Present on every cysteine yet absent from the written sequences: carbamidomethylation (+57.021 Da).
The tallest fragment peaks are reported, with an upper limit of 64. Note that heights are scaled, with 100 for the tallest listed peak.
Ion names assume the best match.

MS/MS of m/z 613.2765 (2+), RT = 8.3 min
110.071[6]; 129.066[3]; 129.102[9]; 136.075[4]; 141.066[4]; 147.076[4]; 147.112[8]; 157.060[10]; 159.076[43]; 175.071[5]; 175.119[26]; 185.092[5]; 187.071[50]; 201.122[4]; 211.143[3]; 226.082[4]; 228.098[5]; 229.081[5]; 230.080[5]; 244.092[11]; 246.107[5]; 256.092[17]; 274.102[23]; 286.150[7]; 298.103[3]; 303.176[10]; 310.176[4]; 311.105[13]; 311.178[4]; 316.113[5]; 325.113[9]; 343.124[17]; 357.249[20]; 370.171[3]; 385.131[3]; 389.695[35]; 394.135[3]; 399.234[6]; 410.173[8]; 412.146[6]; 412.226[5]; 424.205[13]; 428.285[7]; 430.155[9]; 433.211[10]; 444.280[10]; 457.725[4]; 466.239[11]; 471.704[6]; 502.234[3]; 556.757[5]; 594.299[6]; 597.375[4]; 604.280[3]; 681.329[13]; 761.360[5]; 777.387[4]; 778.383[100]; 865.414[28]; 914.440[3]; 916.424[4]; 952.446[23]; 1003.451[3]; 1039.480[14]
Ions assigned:
  175.119 y1+ +R
  303.176 y2+ +Q
  466.239 y3+ +Y
  594.299 y4+ +Q
  681.329 y5+ +S
  778.383 y6+ +P
  389.695 y6++
  865.414 y7+ +S
  433.211 y7++
  952.446 y8+ +S
  1039.480 y9+ +S
  187.071 b2+ +DA
  274.102 b3+ +S
  286.150 y2-NH3+
  761.360 y6-NH3+
  424.205 y7-H2O++
  256.092 b3-H2O+
  343.124 b4-H2O+
  430.155 b5-H2O+
  159.076 a2+
  246.107 a3+
  147.076 internal SS-CO
  157.060 internal SS-H2O
  175.071 internal SS
  185.092 internal SP
  136.075 Y immonium
Best match: DASSSPSQYQR
Probability correct: 99%
Modifications: none | Mass error: +1.1 ppm | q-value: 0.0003 | Precursor neutral mass: 1224.538 Da | Order not shown by the fragments: D1-A2

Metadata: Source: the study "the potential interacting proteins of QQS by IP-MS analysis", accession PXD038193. The specimen is from Arabidopsis thaliana. Experimental condition: material: anthers; time: flower stage 12-15; genotype: wild type; extract: anti-FLAG immunoprecipitation. Cleavage enzyme: trypsin. Run on LTQ, fragmented with HCD.